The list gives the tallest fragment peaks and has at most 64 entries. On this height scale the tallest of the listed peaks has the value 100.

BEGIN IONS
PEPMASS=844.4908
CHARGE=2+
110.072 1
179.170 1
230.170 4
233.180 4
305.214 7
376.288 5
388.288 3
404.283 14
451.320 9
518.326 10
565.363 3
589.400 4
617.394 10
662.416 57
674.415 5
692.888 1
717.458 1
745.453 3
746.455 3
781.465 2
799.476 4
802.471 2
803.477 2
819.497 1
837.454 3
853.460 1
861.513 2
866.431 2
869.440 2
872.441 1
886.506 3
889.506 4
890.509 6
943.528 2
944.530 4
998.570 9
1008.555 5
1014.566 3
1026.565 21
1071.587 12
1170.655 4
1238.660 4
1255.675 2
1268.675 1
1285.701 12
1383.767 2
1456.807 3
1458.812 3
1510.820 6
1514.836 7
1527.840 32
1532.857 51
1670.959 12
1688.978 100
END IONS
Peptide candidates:
- (tmtpro)-VNVGAGSHPNK(tmtpro), 99%
Molecular formula: C61[13C]14H124N18[15N]4O21
Precursor mass error: +0.5 ppm
Backbone bonds with an ion: 10 of 10
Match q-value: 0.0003
Source protein: Filamin-A isoform X1 (FLNA, A0A9F2N943)
Position in protein: 769-779
Species: Python bivittatus
Order not fixed by the main ion series: none
Peak identities:
y1: 451.32
y2: 565.36
y3: 662.42
y4: 799.48
y5: 886.51
y6: 943.53
y7: 1014.57
y8: 1071.59
y9: 1170.66
b1: 404.28
b2: 518.33
b3: 617.39
b4: 674.42
b5: 745.45
b6: 802.47
b7: 889.51
b8: 1026.57
y4-H2O: 781.47
b8-H2O: 1008.56
a1: 376.29
a3: 589.40
a5: 717.46
a7: 861.51
a8: 998.57
imm(H): 110.07
cleaved tag: 305.21

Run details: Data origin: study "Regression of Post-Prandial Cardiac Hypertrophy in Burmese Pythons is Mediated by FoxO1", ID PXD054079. Organism of origin: Python bivittatus. The peptides come from proteins digested with trypsin. Instrument: Q Exactive HF-X. Peaks come from MaxQuant's processed lists, in which most multiply charged fragments are given as 1+.